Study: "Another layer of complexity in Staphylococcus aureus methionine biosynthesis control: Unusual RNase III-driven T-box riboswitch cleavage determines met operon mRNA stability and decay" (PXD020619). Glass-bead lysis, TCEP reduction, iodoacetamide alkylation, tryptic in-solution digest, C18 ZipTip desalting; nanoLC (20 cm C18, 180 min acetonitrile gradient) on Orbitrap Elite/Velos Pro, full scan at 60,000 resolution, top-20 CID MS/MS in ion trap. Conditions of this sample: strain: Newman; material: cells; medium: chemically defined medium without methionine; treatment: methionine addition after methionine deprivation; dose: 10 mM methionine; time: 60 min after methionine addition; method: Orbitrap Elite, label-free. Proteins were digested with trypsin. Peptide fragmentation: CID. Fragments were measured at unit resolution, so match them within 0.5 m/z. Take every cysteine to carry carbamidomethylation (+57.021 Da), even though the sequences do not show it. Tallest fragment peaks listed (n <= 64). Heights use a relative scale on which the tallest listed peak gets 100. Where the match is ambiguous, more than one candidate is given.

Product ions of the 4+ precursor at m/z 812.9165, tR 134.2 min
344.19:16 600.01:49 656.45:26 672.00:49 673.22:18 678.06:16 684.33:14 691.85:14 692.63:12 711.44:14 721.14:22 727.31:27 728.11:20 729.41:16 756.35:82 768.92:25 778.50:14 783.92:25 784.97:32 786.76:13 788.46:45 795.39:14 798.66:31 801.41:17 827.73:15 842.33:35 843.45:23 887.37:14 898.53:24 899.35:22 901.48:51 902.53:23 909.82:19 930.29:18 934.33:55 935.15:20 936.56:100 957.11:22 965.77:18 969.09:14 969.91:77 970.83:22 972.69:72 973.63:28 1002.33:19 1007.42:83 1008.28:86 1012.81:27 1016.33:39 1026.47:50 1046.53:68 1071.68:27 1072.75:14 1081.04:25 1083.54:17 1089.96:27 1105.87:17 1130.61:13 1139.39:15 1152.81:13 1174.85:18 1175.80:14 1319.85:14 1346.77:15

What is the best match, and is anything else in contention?
IDDVFNNKHDLAALSYLTFVALDDEGKPK
Match confidence: 0.99

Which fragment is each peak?
- y25^3, 936.56
- y18^2, 969.91
- y9, 972.69
- y17^2, 934.33
- y8, 901.48
- y19^2, 1026.47
- b10^2, 600.01
- y7, 788.46
- b18^2, 1016.33
- y15^2, 842.33
- y14^2, 798.66
- y9 13C, 973.63
- b19^2, 1089.96
- y10, 1071.68
- b11^2 or y6-17, 656.45
- y16^2, 898.53
- y8 13C, 902.53
- b21^2, 1174.85
- b17^2, 965.77
- b7-17, 801.41
- b9 or y20^2, 1083.54
- b3, 344.19
- b18^3, 678.06
- b15^2, 827.73
- b20^2, 1139.39
- y10 13C, 1072.75
- y24^3, 887.37
- y12, 1319.85
- b12^2, 691.85

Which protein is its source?
Thioesterase superfamily protein (NWMN_1816, A0A0H3K973), residues 100 to 128.

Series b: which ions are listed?
b3, b10, b12, b15, b17, b18, b19, b20 and b21.

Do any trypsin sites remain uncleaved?
n = 1; after K8.